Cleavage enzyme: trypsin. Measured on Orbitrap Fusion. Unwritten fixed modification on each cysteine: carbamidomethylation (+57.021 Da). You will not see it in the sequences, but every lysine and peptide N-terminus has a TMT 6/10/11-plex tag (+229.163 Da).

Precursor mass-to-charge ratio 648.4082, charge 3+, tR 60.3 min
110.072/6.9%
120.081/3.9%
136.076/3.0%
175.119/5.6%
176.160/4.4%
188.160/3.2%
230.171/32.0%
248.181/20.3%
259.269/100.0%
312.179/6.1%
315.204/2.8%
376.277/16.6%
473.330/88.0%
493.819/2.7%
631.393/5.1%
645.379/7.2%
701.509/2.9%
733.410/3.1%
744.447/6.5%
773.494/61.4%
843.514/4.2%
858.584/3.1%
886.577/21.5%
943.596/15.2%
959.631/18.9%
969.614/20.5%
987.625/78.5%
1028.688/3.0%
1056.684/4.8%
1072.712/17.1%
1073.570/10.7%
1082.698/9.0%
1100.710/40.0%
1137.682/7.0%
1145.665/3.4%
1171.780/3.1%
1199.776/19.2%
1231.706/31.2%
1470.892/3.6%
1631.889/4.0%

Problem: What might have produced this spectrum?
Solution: KADLTIVVGDPK (99%)

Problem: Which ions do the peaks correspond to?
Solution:
mz,ion
473.330,y2
987.625,b5
773.494,b3
1100.710,b6
230.171,whole tag
886.577,b4
969.614,b5-H2O
1199.776,b7
959.631,a5
1072.712,a6
376.277,y1
1082.698,b6-H2O
645.379,y4
744.447,y5
843.514,y6
1470.892,b10
858.584,a4
1171.780,a7

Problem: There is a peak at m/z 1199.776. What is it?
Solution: At m/z 1199.776: b7, corresponding to the first 7 residues (KADLTIV), charge 1+.

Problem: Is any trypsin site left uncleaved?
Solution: Uncut after K1; total 1.

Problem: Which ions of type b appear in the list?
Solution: b3, b4, b5, b6, b7 and b10.

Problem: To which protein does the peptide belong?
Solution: 4-hydroxy-3-methylbut-2-enyl diphosphate reductase (ispH, P54473), residues 214 to 225.